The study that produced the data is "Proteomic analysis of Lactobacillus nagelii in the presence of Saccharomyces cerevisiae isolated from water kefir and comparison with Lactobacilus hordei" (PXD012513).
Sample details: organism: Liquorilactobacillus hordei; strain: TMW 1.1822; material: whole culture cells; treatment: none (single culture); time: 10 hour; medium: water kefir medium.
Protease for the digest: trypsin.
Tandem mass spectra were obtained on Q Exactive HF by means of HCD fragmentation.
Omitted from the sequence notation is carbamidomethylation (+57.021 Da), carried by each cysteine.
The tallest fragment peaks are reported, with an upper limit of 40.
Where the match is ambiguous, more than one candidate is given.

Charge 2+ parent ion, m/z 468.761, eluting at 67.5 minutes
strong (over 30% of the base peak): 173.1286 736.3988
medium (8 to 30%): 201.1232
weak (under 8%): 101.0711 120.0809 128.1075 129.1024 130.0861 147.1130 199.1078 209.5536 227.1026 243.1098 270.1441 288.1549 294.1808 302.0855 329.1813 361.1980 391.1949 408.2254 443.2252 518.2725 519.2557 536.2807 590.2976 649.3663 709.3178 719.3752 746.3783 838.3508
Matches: {"SLSLQNFK": "confident, 99%"}
Bonds covered: 6 of 7 | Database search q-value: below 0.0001 | Neutral mass: 935.507 Da | Residues the ladder does not order: S1-L2
Matched peaks: y1 147.11, y2 294.18, y3 408.23, y4 536.28, y5 649.37, y6 736.40, b2 201.12, b3 288.15, y1-H2O 129.10, y1-NH3 130.09, y3-NH3 391.19, y4-H2O 518.27, y4-NH3 519.26, y6-NH3 719.38, b3-H2O 270.14, a2 173.13, int. QN 243.11, int. SLQ 329.18, int. SLQN 443.23, imm. Q 101.07, imm. F 120.08